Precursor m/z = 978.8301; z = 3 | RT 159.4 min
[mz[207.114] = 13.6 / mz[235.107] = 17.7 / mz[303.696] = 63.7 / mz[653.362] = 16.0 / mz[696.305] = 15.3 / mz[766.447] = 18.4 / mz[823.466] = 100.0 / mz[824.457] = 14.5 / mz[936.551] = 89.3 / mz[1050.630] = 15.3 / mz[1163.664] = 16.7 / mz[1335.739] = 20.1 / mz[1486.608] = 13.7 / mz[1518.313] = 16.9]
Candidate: AYEANFKDWETMIATNIIGLTYLTR
Posterior probability: 90%
Modified residues: none
Formula: C134H204N32O40S
Precursor error: +1.8 ppm
Source protein: SDR family oxidoreductase (IGS65_003040, A0AAX1K411)
Position in protein: 93-117
Ions assigned:
| m/z | ion |
|---|---|
| 653.362 | y5 |
| 766.447 | y6 |
| 823.466 | y7 |
| 936.551 | y8 |
| 1163.664 | y10 |
| 1335.739 | y12 |
| 235.107 | b2 |
| 696.305 | b6 |
| 1486.608 | b12 |
| 207.114 | a2 |

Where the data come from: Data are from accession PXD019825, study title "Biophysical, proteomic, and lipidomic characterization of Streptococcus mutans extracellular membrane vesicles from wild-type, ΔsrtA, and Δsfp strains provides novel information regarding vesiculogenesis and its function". The analysed material came from Streptococcus mutans serotype C. Experimental condition: material: cytoplasmic membrane; medium: Terleckyj defined medium; genotype: sfp deletion. Protease: trypsin. The experiment used Q Exactive HF as its mass spectrometer.